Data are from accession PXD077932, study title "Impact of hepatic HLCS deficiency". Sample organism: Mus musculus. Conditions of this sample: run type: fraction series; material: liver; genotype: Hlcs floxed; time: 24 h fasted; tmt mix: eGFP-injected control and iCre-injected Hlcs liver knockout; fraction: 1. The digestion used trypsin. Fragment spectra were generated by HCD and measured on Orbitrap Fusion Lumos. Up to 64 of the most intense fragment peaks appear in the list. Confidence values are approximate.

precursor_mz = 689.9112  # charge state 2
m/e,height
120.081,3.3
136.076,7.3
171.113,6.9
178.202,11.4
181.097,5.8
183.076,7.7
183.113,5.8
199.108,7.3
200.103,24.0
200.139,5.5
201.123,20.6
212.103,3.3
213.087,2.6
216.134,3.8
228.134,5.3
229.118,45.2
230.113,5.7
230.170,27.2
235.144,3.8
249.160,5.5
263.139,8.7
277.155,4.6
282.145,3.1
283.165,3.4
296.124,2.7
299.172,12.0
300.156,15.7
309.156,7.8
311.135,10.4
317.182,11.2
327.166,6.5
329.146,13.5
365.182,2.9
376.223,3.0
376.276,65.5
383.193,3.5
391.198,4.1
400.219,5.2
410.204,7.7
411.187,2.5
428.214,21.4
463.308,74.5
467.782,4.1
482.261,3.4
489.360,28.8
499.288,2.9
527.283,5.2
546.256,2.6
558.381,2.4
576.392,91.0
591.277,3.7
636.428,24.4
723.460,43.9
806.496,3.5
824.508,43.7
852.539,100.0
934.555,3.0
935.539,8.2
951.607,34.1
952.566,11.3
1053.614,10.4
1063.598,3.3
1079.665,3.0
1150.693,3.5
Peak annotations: imm(Y) (136.076); int. AQ (200.103); int. QV-CO (200.139); a2 (201.123); int. QV (228.134); b2 (229.118); whole tag (230.170); int. VY-CO (235.144); int. YI-CO (249.160); int. VY (263.139); int. YI (277.155); b3-H2O (282.145); int. AQV (299.172); b3 (300.156); int. EAQ-H2O (311.135); int. EAQ (329.146); int. VYI (376.223); y1 (376.276); int. QVY (391.198); a4 (400.219); b4-H2O (410.204); b4-NH3 (411.187); b4 (428.214); y2 (463.308); a5 (499.288); b5 (527.283); y3-H2O (558.381); y3 (576.392); y5 (852.539); y6 (951.607); y7 (1079.665); y8 (1150.693)
ID: VEAQVYILSK[TMT6plex] (confidence 0.99)
Modifications: a TMT 6/10/11-plex tag on K10; Elemental formula: C61[13C]4H108N13[15N]O18; Monoisotopic mass: 1377.8071 Da; Mass error: +0.6 ppm; Share of listed intensity explained: 68%; Bonds covered: 7 of 9; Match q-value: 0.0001; Protein match: Elongation factor Tu, mitochondrial (Tufm, Q8BFR5); Organism: Mus musculus; Neutral mass: 1377.808 Da